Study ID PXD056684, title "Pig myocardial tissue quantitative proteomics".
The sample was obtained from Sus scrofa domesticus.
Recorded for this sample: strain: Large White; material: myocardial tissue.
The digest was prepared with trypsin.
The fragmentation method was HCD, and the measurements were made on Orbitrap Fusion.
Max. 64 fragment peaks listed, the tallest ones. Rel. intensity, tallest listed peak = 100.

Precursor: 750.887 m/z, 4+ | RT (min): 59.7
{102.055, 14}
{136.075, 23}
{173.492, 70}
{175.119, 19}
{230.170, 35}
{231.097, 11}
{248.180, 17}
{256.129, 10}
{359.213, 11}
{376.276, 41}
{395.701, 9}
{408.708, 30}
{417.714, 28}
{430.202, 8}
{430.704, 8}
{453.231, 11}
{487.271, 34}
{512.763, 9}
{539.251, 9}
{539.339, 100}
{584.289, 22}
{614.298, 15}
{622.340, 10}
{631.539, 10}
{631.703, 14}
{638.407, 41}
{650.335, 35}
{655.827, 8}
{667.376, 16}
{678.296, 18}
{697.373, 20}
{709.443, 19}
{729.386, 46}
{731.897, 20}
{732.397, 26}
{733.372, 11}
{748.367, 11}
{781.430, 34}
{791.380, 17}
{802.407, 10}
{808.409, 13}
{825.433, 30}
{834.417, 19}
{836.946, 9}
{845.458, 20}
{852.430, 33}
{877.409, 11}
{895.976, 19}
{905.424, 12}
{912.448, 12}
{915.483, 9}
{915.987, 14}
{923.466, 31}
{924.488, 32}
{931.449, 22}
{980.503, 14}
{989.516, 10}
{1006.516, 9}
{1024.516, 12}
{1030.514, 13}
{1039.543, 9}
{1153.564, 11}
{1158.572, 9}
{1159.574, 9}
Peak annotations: imm. E 102.055, imm. Y 136.075, tag ion 230.170, int(TE) 231.097, b1 359.213, y1 376.276, b2 487.271, y2 539.339, a3 622.340, y3 638.407, b3 650.335, y9++ 667.376, y4 709.443, y10++ 731.897, y10++ M+1 732.397, b4-H2O 733.372, y11++ 781.430, b5-H2O 834.417, y12-NH3++ 836.946, y12++ 845.458, b5 852.430, y13++ 895.976, b14++ 912.448, y14-H2O++ 915.483, y14-NH3++ 915.987, b6 923.466, y14++ 924.488, y15-NH3++ 980.503, b7 1024.516, y16++ 1039.543, b8 1153.564
Peptide call: [TMT6plex]-EQYTTATEGTQVERPENQAVYK[TMT6plex]
How sure: 99%
Calculated mass: 2999.5242 Da
Explained intensity: 56%
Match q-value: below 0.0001
Measured neutral mass: 2999.519 Da
Order taken from the database: P15-Q18
Likely interfering peptide: [TMT6plex]-M[Oxidation]EGDLNEM[Oxidation]EIQLSHANR [z=3] - y1 175.119, y5 584.289, b4 678.296, y6 697.373, b5 791.380, y7 825.433, b6 905.424